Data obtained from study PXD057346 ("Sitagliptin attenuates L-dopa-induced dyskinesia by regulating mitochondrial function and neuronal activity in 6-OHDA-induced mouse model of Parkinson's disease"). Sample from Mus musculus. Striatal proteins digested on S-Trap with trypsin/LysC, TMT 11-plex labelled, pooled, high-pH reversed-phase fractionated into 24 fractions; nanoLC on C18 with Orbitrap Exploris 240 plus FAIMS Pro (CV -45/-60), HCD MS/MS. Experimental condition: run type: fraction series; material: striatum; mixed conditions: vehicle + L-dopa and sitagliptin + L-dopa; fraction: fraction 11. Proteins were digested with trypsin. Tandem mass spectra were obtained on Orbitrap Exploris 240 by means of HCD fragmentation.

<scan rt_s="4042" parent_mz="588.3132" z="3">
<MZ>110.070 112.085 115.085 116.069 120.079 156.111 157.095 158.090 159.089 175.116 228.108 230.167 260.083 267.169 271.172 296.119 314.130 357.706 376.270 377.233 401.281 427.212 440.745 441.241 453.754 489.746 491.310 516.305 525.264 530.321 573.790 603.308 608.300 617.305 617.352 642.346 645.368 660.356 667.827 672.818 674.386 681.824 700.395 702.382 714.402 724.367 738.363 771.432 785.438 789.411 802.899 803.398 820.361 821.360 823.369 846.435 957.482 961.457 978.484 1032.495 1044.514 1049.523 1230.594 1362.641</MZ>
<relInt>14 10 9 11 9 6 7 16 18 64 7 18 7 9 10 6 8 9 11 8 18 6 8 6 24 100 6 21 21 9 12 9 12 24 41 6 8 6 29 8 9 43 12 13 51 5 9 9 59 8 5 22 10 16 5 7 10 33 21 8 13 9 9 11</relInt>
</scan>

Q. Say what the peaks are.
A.
y1 +R: 175.116
y3 +LL: 401.281
y4 +E: 530.321
y5 +S: 617.352
y6 +P: 714.402
y6^2: 357.706
y7 +A: 785.438
y9 +GD: 957.482
y10 +S: 1044.514
y11 +W: 1230.594
b1 +(tmt)-F: 377.233
b2^2 +R: 267.169
b6: 978.484
b6^2: 489.746
b7 +A: 1049.523
b7^2: 525.264
b8^2 +P: 573.790
b9^2 +S: 617.305
b10 +E: 1362.641
b10^2: 681.824
b11^2 +L: 738.363
y1-NH3: 158.090
y2-NH3: 271.172
b2-NH3: 516.305
b3-NH3: 702.382
b4-NH3: 789.411
b5-NH3: 846.435
b6-NH3: 961.457
b7-NH3: 1032.495
b9-H2O^2: 608.300
b10-H2O^2: 672.818
internal-SGD: 260.083
internal-PSE-H2O: 296.119
internal-PSE: 314.130
internal-PSEL: 427.212
Imm-R-NH3: 112.085
Imm-F: 120.079
Imm-W: 159.089
intact tag: 230.167

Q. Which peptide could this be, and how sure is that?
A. (tmt)-FRWSGDAPSELLR
Match confidence: confident
Other candidates: nothing close

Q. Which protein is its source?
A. DnaJ homolog subfamily C member 12 (Dnajc12, Q9R022), residues 179 to 191; the same sequence is also encoded elsewhere (other genes: 1).

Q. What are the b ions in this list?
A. b1, b2, b6, b7, b8, b9, b10 and b11.

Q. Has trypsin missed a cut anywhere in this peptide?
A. After R2; 1 in total.